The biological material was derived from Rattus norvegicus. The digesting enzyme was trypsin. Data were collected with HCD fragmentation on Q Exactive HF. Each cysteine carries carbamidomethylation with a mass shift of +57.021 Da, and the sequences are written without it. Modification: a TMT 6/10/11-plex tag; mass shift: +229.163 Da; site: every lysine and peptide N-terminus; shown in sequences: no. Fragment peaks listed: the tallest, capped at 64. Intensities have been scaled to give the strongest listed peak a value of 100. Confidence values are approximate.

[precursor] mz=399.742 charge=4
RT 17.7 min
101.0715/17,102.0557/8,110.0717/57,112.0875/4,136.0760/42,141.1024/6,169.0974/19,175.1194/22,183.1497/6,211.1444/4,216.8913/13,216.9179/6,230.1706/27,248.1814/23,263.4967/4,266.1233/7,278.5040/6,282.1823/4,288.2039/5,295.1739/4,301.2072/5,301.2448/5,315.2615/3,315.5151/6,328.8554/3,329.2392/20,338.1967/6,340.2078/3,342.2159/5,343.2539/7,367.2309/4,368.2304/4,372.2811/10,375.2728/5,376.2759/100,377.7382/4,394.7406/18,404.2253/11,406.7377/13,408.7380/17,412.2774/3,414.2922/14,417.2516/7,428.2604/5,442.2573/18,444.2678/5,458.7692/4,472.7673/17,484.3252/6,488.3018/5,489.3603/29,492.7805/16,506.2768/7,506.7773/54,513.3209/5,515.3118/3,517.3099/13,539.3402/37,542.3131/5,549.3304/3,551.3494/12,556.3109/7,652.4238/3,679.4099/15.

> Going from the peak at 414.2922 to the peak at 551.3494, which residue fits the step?
Observed difference: 137.0572. Matching residue: histidine (H). Residue mass: 137.0589.

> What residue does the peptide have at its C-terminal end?
The residue is lysine (K).

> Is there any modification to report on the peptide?
The answer is no.

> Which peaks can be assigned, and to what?
376.2759 y1 +K, 539.3402 y2 +Y, 652.4238 y3 +L, 343.2539 b1 +L, 414.2922 b2 +A, 551.3494 b3 +H, 679.4099 b4 +Q, 340.2078 b4^2, 408.7380 b5^2 +H, 472.7673 b6^2 +Q, 315.5151 b6^3, 315.2615 a1, 266.1233 int(HQ), 101.0715 immonium Q, 110.0717 immonium H, 136.0760 immonium Y, 230.1706 cleaved tag

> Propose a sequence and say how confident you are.
LAHQHQLYK
Chance of being right: 99%
Not ruled out: none found

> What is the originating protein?
RING-type E3 ubiquitin transferase (Dzip3, D4A1V8), residues 753 to 761.